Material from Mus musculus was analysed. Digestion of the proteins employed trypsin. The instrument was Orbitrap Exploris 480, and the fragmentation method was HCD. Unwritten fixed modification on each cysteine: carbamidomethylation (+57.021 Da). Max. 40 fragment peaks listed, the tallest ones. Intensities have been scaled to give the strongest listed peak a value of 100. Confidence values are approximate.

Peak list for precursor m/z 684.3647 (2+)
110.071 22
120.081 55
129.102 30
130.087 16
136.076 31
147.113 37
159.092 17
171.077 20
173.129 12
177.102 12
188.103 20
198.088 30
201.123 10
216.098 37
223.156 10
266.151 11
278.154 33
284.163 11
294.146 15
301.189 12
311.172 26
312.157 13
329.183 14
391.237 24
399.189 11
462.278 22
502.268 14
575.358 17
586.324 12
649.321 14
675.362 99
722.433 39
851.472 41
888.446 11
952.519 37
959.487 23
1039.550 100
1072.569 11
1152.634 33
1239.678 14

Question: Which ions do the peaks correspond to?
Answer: 120.081 is Imm-F, 129.102 is y1-H2O, 130.087 is y1-NH3, 147.113 is y1, 173.129 is int(SI-CO), 188.103 is a2, 198.088 is b2-H2O, 201.123 is int(SI), 216.098 is b2, 278.154 is y2, 301.189 is a3, 311.172 is b3-H2O, 312.157 is b3-NH3, 329.183 is b3, 391.237 is y3, 399.189 is b4-NH3, 462.278 is y4, 575.358 is y5, 675.362 is p-H2O++, 722.433 is y6, 851.472 is y7, 888.446 is b8-H2O, 952.519 is y8, 959.487 is b9-H2O, 1039.550 is y9, 1072.569 is b10-H2O, 1152.634 is y10, 1239.678 is y11

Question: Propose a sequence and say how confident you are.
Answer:
- QSISTEFLALMK	confident, 99%

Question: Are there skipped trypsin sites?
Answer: Missed cleavages: none.

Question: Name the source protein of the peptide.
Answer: Cytoplasmic dynein 1 heavy chain 1 (Dync1h1, Q9JHU4), residues 1567 to 1578.